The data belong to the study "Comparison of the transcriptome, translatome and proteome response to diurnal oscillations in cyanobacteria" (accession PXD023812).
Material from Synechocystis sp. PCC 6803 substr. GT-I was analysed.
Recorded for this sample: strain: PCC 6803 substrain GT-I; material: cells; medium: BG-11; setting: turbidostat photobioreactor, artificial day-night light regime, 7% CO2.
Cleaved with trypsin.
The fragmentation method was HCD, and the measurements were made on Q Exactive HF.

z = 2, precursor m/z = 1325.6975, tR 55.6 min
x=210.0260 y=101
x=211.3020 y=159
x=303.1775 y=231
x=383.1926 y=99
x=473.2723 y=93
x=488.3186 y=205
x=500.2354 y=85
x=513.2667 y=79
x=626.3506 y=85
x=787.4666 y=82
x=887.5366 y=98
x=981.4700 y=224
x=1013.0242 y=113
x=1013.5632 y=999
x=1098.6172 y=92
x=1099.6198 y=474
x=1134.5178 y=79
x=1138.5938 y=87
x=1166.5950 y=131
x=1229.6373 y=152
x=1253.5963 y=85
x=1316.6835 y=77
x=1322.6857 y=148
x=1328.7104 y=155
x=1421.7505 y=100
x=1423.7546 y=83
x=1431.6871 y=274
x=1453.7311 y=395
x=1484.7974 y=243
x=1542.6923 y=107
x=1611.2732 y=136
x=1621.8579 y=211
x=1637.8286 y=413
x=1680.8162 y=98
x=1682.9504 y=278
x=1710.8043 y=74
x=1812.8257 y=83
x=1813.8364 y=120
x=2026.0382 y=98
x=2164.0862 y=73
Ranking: {"AAIEQIFQQHGVVTDPEAIDTLVR": "90%"}
Mods: none
Formula: C117H188N32O38
Monoisotopic mass: 2649.3762 Da
Mass error: +1.6 ppm
Cleavages seen: 9 of 23
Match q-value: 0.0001
From protein: Sulfite reductase [ferredoxin] (sir, P72854)
Protein's organism: Synechocystis sp.
Observed mass: 2649.380 Da
What each peak is: y4 at 488.32 | y7 at 787.47 | y9 at 1013.56 | y11 at 1229.64 | y12 at 1328.71 | y14 at 1484.80 | y15 at 1621.86 | y18++ at 1013.02 | b5 at 513.27 | b6 at 626.35 | b10 at 1166.60 | b12 at 1322.69 | b13 at 1421.75 | b15 at 1637.83 | a10 at 1138.59 | parent-H2O++ at 1316.68